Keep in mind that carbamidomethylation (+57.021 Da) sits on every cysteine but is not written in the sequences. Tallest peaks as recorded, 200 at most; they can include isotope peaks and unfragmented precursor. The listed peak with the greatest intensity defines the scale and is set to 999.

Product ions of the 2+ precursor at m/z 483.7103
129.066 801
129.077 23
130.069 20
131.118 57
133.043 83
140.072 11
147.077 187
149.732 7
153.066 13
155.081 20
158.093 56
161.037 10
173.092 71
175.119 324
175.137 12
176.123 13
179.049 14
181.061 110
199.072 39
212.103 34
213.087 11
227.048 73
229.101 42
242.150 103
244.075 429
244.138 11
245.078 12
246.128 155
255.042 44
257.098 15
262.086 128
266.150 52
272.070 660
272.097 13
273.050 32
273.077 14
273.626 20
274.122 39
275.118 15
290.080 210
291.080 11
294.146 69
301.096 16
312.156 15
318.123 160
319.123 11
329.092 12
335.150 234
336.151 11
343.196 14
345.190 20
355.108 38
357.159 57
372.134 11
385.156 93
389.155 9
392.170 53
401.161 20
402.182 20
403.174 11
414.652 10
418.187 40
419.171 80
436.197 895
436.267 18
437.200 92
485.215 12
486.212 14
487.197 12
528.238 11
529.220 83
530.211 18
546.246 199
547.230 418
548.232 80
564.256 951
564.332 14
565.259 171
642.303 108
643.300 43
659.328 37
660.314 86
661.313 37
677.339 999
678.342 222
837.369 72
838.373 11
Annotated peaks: 175.119 -> y1, 335.150 -> y2, 436.197 -> y3, 564.256 -> y4, 677.339 -> y5, 837.369 -> y6, 290.080 -> b2, 158.093 -> y1-NH3, 318.123 -> y2-NH3, 418.187 -> y3-H2O, 419.171 -> y3-NH3, 546.246 -> y4-H2O, 547.230 -> y4-NH3, 273.626 -> y4-H2O(2+), 659.328 -> y5-H2O, 660.314 -> y5-NH3, 272.070 -> b2-H2O, 385.156 -> b3-H2O, 262.086 -> a2, 242.150 -> LQ internal, 246.128 -> CL-CO internal, 274.122 -> CL internal, 343.196 -> LQT internal, 402.182 -> CLQ internal, 133.043 -> immonium C(cam), 176.123 -> y1 M+1, 336.151 -> y2 M+1, 437.200 -> y3 M+1, 548.232 -> y4-NH3 M+1, 565.259 -> y4 M+1, 661.313 -> y5-NH3 M+1, 678.342 -> y5 M+1, 838.373 -> y6 M+1
Best hit: ECLQTCR (prob. 0.99)
Modifications: only the fixed ones
Monoisotopic mass: 965.4059 Da
Intensity explained: 70%
Species: Homo sapiens
Observed mass: 965.406 Da
Order not fixed by the main ion series: none

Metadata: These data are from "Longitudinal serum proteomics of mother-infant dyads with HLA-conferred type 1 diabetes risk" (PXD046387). Species of origin: Homo sapiens. Serum diluted in 8 M urea, reduced (DTT), alkylated (IAA), trypsin digested, SepPak desalted; 500 ng on EASY-nLC 1200 with 40 cm C18 column, Q Exactive HF, data-dependent top-15 HCD. enzyme=trypsin. Recorded with HCD fragmentation (instrument: Q Exactive HF).